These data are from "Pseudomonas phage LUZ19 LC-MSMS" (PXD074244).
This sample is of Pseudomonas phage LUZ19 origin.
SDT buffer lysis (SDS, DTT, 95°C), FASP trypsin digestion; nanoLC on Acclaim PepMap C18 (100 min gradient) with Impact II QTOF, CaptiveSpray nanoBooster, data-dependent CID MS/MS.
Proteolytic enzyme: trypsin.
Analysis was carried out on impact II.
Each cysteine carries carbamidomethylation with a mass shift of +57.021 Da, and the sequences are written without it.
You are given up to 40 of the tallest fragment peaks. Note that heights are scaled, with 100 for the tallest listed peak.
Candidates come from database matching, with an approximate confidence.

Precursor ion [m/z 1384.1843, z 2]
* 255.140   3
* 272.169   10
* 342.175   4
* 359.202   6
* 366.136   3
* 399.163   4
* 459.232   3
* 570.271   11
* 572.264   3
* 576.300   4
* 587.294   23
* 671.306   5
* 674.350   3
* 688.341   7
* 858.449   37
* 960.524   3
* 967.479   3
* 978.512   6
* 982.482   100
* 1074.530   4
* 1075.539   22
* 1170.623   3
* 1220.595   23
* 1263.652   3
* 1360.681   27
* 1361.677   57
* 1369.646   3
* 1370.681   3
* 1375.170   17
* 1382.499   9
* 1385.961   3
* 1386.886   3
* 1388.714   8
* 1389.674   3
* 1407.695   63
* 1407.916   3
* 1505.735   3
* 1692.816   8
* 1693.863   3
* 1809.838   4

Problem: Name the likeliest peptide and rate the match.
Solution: VVETFIDRDLGDAVYSEGLTPMSPR
P(correct): 99%

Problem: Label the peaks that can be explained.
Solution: 255.140 y2-NH3 | 272.169 y2 | 342.175 y3-NH3 | 359.202 y3 | 570.271 y5-NH3 | 576.300 b5 | 587.294 y5 | 671.306 y6-NH3 | 688.341 y6 | 858.449 y8 | 960.524 b8 | 982.482 y18++ | 1074.530 y10 | 1075.539 b9 | 1170.623 b10-H2O | 1220.595 y22++ | 1360.681 b12 | 1375.170 parent-H2O++ | 1389.674 y13-H2O | 1407.695 y13 | 1692.816 y16 | 1693.863 b15

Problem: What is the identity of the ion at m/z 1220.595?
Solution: m/z 1220.595 is identified as y22++, representing the last 22 residues (TFIDRDLGDAVYSEGLTPMSPR), charge 2+.